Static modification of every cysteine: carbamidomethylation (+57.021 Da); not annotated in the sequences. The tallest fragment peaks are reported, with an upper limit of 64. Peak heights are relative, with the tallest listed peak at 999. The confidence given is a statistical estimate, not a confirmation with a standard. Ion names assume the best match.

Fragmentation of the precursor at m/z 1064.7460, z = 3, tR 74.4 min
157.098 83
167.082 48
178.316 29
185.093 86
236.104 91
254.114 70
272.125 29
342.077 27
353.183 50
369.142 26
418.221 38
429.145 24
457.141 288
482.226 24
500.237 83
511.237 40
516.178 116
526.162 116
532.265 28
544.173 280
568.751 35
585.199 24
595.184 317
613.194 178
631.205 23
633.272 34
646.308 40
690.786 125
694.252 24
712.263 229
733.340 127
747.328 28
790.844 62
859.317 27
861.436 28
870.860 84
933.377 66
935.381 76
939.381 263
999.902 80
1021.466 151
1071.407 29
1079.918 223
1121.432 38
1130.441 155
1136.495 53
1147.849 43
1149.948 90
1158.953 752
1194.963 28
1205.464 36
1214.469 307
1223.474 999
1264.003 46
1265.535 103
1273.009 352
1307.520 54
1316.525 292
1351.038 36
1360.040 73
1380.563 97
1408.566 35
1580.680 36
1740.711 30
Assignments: {"418.221": "y3", "532.265": "y4", "646.308": "y5", "733.340": "y6", "861.436": "y7", "1021.466": "y8", "511.237": "y8^2", "1136.495": "y9", "568.751": "y9^2", "1265.535": "y10", "633.272": "y10^2", "1380.563": "y11", "690.786": "y11^2", "747.328": "y12^2", "1580.680": "y13", "790.844": "y13^2", "1740.711": "y14", "870.860": "y14^2", "935.381": "y15^2", "999.902": "y16^2", "1079.918": "y17^2", "1130.441": "y18^2", "1158.953": "y19^2", "1223.474": "y20^2", "1273.009": "y21^2", "1316.525": "y22^2", "1360.040": "y23^2", "1408.566": "y24^2", "939.381": "y24^3", "1071.407": "y17-17^2", "1121.432": "y18-18^2", "1149.948": "y19-18^2", "1214.469": "y20-18^2", "1264.003": "y21-18^2", "1307.520": "y22-18^2", "1351.038": "y23-18^2", "157.098": "int PS-28", "167.082": "int PS-18", "185.093": "int PS", "254.114": "int PSS-18", "272.125": "int PSS", "500.237": "int PSSVE"}
Top candidate: CTDPSSVEGTCEECSIDEDCKSNNGRW [near certain]
Modified residues: only the fixed ones | Precursor mass error: -0.3 ppm | Explained intensity: 72% | Bonds covered: 22 of 26 | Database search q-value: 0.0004 | Precursor neutral mass: 3191.216 Da

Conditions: Taxonomy: Homo sapiens. Immunoprecipitation with anti-THP+EHP antibody; urea denaturation, TCEP reduction, chloroacetamide alkylation, PNGase F deglycosylation, trypsin/LysC or chymotrypsin digestion, C18 cleanup; Orbitrap Fusion Lumos (CID or EThcD) or Exploris 480 with FAIMS. Recorded for this sample: method: Orbitrap Fusion Lumos, chymotrypsin digest, EThcD. Protein digestion was performed with chymotrypsin. Fragmentation type: HCD.